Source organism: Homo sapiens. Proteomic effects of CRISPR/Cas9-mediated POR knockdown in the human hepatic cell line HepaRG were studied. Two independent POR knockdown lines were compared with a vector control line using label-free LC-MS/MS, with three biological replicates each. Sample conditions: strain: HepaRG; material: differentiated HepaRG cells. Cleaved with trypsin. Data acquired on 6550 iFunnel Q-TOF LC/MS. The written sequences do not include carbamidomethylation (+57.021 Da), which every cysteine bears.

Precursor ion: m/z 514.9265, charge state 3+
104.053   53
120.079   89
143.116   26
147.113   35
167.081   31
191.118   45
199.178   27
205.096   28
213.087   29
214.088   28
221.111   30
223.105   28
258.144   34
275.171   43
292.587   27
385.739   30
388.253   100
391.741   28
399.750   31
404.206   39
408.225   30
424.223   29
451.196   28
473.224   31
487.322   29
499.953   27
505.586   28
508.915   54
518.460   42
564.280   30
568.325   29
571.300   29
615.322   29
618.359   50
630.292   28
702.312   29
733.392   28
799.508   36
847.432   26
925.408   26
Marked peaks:
  147.113 y1 +K
  275.171 y2 +Q
  388.253 y3 +L
  487.322 y4 +V
  618.359 y5 +M
  733.392 y6 +D
  847.432 y7 +N
  424.223 y7^2
  925.408 b8
  258.144 y2-NH3
  451.196 b4-H2O
  564.280 b5-H2O
  191.118 a2
  508.915 parent-H2O^3
  104.053 M immonium
  120.079 F immonium
Candidate: FASYINNDMVLQK
Posterior probability: 99%
Competing matches: none
Modifications: none
Chemical formula: C69H107N17O21S
Calculated monoisotopic mass: 1541.7548 Da
Error: +1.8 ppm
Bonds covered: 7 of 12
Protein: Sialate O-acetylesterase (SIAE, Q9HAT2)
Residues whose order the peaks leave open: F1-N6